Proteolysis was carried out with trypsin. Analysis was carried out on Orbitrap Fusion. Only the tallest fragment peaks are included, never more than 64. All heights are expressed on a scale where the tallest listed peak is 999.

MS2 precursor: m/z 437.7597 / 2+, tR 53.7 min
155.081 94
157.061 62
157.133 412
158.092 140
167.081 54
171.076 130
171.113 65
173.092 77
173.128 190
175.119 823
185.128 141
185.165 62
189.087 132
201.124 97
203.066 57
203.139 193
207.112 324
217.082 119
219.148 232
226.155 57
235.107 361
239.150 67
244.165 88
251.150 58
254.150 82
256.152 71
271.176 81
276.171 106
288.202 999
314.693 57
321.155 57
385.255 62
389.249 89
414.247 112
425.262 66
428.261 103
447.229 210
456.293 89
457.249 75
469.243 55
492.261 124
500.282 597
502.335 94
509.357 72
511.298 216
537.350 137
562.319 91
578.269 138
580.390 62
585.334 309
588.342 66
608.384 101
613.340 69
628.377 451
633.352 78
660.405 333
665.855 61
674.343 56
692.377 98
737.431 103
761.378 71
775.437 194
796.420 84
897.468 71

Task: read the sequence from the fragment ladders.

The neutral mass calculated from the precursor m/z 437.7597 and charge 2+ is 873.505 Da.

y series from the C-terminal end, starting value H2O + H+ (19.018):
y1 175.119: +156.101 = R
y2 288.202: +113.083 = L/I
y4 500.282: +212.080 = perhaps D + P (order unknown)
y5 628.377: +128.095 = K
y6 775.437: +147.060 = F
Going from the last y ion to the whole peptide (MH+): 99.08 = V

These steps get as far as VFK<212.080>LR, leaving the gaps open. L is written for L/I.

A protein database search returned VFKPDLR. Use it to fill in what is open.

- PD: calculated 212.080, observed 212.080
The peptide's calculated mass is 873.507 Da.

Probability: 99%
Peak labels: 158.092: y1-NH3+; 175.119: y1+; 219.148: a2+; 271.176: y2-NH3+; 288.202: y2+; 314.693: y5++; 500.282: y4+; 628.377: y5+; 775.437: y6+